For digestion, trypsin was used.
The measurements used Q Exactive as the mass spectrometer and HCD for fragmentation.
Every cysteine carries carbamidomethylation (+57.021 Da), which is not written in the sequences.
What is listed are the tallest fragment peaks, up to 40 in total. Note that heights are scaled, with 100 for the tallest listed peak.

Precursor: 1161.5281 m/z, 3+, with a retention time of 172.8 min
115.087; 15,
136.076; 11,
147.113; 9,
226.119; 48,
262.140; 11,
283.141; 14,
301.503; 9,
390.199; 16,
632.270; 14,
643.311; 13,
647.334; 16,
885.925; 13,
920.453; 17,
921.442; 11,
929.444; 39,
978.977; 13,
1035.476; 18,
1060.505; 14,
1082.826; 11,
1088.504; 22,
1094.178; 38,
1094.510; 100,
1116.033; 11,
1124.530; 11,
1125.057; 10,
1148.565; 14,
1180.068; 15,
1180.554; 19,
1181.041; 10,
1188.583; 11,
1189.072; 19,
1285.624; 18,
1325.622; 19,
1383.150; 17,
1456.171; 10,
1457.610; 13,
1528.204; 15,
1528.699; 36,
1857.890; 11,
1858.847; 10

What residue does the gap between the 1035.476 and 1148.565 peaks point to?
Peak-to-peak difference 113.089; matches leucine or isoleucine (L/I), residue mass 113.084.

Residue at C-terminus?
K, that is, lysine.

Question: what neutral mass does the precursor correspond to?
Neutral mass = 3 × (m/z − 1.00728) = 3481.562 Da.

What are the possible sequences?
DSPQGSFDCIQQYVSSNGNIHLDCLGSIQDK (99%)

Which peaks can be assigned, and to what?
136.076 → imm(Y)
147.113 → y1
226.119 → internal PQ
262.140 → y2
283.141 → internal PQG
390.199 → y3
632.270 → internal PQGSFD
643.311 → y11++
647.334 → y6
885.925 → y16++
920.453 → y8
929.444 → y17++
978.977 → y18++
1035.476 → y9
1060.505 → y19++
1094.178 → y29+++
1094.510 → y29+++ iso1
1116.033 → y20-NH3++
1124.530 → y20++
1148.565 → y10
1180.068 → y21-NH3++
1188.583 → y21++
1285.624 → y11
1456.171 → y25++
1528.204 → y27++
1528.699 → y27++ iso1
1857.890 → y17